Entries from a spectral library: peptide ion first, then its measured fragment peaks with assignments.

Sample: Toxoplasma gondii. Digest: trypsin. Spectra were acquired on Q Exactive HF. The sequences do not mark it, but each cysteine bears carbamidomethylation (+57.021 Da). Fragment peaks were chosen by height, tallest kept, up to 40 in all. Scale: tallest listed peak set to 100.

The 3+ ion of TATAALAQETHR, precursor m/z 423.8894
97.028 10
101.071 35 imm(Q)
110.071 18 imm(H)
112.051 14
120.081 30
124.554 9
127.087 14
129.102 17
136.062 58
136.074 16
139.149 9
145.097 100 a2+
147.111 11
152.057 15
173.092 55 b2+
175.119 24 y1+
210.474 29
210.500 54
226.117 9 ATA-H2O internal
244.129 24 ATA internal
263.064 11
304.047 22
322.584 9
371.632 9
384.935 9
398.201 12 b5-H2O+
413.227 13 y3+
427.731 11 y7++
463.246 11 y8++
542.268 21 y4+
670.326 29 y5+
674.318 11
698.389 13
741.362 40 y6+
854.448 16 y7+
925.485 21 y8+
Posterior probability: 98%

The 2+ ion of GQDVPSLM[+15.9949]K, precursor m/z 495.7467
70.066 28 imm(P)
72.081 41 imm(V)
75.056 38
84.045 8 imm(Q-NH3)
86.097 65 imm(L/I)
110.071 9
129.066 20
129.102 17 y1-H2O+
141.066 10
143.117 22
147.113 13 y1+
152.034 9
159.112 36
169.060 40 b2-NH3+
171.112 13
173.128 12
175.119 12
186.087 59 b2+
187.107 18
280.164 9
284.088 35 b3-NH3+
294.150 22 y2+
301.114 72 b3+
304.037 19
331.208 9
355.160 15
372.186 8
407.230 11 y3+
445.210 11 PSLM[+15.9949] internal
527.316 56 y5-CH4SO+
575.277 14
591.317 100 y5+
626.383 8 y6-CH4SO+
658.312 10
690.384 12 y6+
718.368 17
722.307 12
741.408 21 y7-CH4SO+
803.385 19
805.403 14
Posterior probability: 90%